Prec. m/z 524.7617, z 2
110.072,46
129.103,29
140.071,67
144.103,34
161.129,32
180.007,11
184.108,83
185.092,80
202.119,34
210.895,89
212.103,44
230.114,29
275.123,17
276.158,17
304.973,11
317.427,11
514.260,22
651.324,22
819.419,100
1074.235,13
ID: not identified
Precursor neutral mass: 1047.509 Da

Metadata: Taxonomy: Bacillus subtilis subsp. subtilis str. 168. The peptides come from proteins digested with trypsin. The instrument in this experiment was Q Exactive.